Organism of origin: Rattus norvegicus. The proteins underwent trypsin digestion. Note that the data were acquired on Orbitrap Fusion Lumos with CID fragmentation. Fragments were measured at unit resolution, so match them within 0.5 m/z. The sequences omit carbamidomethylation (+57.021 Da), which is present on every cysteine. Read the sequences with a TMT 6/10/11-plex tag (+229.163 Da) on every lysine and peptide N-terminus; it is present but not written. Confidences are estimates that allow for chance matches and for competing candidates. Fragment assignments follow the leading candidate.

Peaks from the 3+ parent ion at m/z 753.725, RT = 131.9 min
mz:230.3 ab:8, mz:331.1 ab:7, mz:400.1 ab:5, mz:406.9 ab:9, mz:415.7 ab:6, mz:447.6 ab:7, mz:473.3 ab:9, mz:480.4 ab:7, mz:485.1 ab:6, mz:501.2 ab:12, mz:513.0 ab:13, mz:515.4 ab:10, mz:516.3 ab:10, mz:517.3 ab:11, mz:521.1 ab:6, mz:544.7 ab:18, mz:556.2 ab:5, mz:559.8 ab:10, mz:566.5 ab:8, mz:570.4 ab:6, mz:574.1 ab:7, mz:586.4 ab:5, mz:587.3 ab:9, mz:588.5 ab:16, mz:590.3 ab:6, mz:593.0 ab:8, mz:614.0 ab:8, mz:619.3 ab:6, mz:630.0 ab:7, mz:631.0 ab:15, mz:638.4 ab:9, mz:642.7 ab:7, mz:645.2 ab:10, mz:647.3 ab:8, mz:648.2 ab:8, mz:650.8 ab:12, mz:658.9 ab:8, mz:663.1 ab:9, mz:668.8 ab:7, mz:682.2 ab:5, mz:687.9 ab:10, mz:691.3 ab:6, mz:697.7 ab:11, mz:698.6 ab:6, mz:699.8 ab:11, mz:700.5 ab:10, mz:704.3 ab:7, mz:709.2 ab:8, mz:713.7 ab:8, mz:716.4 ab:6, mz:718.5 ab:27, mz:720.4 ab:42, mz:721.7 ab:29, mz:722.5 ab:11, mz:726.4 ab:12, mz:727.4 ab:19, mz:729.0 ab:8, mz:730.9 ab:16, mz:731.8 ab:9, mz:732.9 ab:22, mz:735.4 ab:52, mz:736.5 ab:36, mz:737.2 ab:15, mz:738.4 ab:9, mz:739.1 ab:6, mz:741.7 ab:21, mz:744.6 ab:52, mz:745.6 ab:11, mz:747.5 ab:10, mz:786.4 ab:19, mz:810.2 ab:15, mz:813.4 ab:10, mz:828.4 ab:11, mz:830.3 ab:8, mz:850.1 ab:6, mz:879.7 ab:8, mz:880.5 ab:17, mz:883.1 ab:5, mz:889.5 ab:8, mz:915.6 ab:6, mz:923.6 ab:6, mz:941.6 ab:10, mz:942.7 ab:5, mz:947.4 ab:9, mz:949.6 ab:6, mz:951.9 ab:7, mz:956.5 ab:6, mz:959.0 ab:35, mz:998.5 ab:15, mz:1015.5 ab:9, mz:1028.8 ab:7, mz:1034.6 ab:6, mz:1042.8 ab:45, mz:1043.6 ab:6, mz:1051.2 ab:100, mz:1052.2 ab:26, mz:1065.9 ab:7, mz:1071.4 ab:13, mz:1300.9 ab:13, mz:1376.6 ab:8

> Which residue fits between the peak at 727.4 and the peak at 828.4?
The step is 101.0; threonine (T) has residue mass 101.0 and matches it.

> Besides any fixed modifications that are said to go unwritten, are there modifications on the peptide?
No.

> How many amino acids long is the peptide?
It has 17 residues.

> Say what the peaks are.
830.3,y6
480.4,y7++
716.4,y11++
587.3,y14+++
915.6,y15++
959.0,y16++
727.4,b5
828.4,b6
1042.8,b8
586.4,b9++
1300.9,b10
813.4,y6-NH3
923.6,b7-H2O
513.0,b8-H2O++
473.3,a3
650.8,b10++ or y10-H2O++
941.6,b7 or y7-H2O
1043.6,b8 isotope

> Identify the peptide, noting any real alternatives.
LSAPETLTEEEQEELRR
Conf.: firm
Competing matches: none found

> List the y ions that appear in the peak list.
y6, y7, y11, y14, y15 and y16.

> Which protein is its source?
Tumor protein D52 (Tpd52, A0ABK0LBP7), residues 163 to 179.

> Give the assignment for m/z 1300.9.
Peak at m/z 1300.9, assigned b10: the first 10 residues (LSAPETLTEE), charge 1+.